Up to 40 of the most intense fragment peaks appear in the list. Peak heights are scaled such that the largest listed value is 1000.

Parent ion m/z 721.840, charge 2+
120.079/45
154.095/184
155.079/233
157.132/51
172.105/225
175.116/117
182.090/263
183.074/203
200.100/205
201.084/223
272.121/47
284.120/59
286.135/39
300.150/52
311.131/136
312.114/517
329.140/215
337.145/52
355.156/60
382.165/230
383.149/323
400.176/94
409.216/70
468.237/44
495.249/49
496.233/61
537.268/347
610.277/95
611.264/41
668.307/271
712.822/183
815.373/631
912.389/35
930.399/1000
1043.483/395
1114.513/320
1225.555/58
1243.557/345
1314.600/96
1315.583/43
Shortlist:
  QAEAIDFMGASFR: 99%
Molecular formula: C63H95N17O20S | Monoisotopic mass: 1441.6660 Da | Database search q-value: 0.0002 | Observed mass: 1441.665 Da
Marked peaks: 120.079 = imm. F | 172.105 = a2 | 175.116 = y1 | 182.090 = b2-H2O | 183.074 = b2-NH3 | 200.100 = b2 | 201.084 = internal-AE | 272.121 = internal-AEA | 300.150 = internal-AID | 311.131 = b3-H2O | 312.114 = b3-NH3 | 329.140 = b3 | 382.165 = b4-H2O | 383.149 = b4-NH3 | 400.176 = b4 | 409.216 = y3 | 495.249 = b5-H2O | 496.233 = b5-NH3 | 537.268 = y5 | 610.277 = b6-H2O | 668.307 = y6 | 712.822 = parent-H2O++ | 815.373 = y7 | 912.389 = y8-H2O | 930.399 = y8 | 1043.483 = y9 | 1114.513 = y10 | 1225.555 = y11-H2O | 1243.557 = y11 | 1314.600 = y12

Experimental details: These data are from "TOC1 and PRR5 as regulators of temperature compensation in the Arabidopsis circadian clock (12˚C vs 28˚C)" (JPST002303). The sample derives from Arabidopsis thaliana. The proteins had been digested by trypsin. The spectra come from Orbitrap Exploris 480, and fragmentation was by HCD.